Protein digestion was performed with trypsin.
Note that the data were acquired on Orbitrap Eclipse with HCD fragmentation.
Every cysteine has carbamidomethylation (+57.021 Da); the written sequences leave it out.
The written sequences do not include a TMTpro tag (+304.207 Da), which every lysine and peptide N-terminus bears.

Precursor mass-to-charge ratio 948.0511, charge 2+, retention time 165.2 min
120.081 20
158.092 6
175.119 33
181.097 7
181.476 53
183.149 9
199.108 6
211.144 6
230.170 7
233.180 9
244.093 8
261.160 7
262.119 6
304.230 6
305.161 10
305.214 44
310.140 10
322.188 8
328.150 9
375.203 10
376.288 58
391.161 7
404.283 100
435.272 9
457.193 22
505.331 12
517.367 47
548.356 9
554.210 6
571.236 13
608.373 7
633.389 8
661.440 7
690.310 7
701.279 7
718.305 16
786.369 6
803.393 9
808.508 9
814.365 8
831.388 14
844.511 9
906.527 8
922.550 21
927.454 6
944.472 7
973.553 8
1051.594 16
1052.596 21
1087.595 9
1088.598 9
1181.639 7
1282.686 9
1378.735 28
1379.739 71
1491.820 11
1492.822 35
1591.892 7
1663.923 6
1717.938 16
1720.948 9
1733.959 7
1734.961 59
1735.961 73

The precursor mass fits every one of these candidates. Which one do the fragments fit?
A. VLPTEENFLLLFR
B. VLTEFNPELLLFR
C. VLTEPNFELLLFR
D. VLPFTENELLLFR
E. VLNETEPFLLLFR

Result: A, VLPTEENFLLLFR. b and y ion matches: 15 for A, 9 for B, 11 for C, 9 for D and 11 for E.

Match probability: 99%
Annotation:
| m/z | ion |
|---|---|
| 175.119 | y_1 |
| 322.188 | y_2 |
| 435.272 | y_3 |
| 548.356 | y_4 |
| 661.440 | y_5 |
| 808.508 | y_6 |
| 922.550 | y_7 |
| 1051.594 | y_8 |
| 1378.735 | y_11 |
| 1491.820 | y_12 |
| 404.283 | b_1 |
| 517.367 | b_2 |
| 844.511 | b_5 |
| 973.553 | b_6 |
| 1087.595 | b_7 |
| 158.092 | y_1-NH3 |
| 305.161 | y_2-NH3 |
| 376.288 | a_1 |
| 310.140 | int PTE-H2O |
| 328.150 | int PTE |
| 375.203 | int NFL |
| 391.161 | int ENF |
| 457.193 | int PTEE |
| 571.236 | int PTEEN |
| 718.305 | int PTEENF |
| 120.081 | Imm-F |
| 305.214 | cleaved tag |
| 1052.596 | y_8 iso1 |
| 1088.598 | b_7 iso1 |